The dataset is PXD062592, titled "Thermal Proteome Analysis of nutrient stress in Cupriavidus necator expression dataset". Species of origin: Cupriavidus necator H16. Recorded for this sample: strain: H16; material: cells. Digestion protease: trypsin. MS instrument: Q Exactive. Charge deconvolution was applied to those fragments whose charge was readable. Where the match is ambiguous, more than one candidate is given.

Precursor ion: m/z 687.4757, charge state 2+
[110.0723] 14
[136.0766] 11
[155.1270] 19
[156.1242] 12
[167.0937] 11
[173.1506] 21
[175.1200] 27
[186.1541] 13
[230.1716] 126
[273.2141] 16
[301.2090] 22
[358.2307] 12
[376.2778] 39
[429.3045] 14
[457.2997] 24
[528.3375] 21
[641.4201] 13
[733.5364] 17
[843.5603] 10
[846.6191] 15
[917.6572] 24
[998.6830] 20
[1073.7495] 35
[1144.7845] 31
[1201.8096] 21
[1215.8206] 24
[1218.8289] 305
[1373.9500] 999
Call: (tmt)-AGVALK(tmt)K(tmt)
How sure: high, 90%
Competing matches: none
Mods: a TMT 6/10/11-plex tag on the N-terminus, a TMT 6/10/11-plex tag on K6 and a TMT 6/10/11-plex tag on K7; Chemical formula: C55[13C]12H119N12[15N]3O14; Monoisotopic mass: 1372.9375 Da; Mass error: -0.4 ppm; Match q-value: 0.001; Protein match: Small ribosomal subunit protein uS13 (rpsM, Q0K642); Organism: Cupriavidus necator
What each peak is: y1 (376.2778) | y2 (733.5364) | y3 (846.6191) | y4 (917.6572) | y6 (1073.7495) | b1 (301.2090) | b2 (358.2307) | b3 (457.2997) | b4 (528.3375) | b5 (641.4201) | b6 (998.6830) | a1 (273.2141) | a3 (429.3045) | p (1373.9500) | whole tag (230.1716)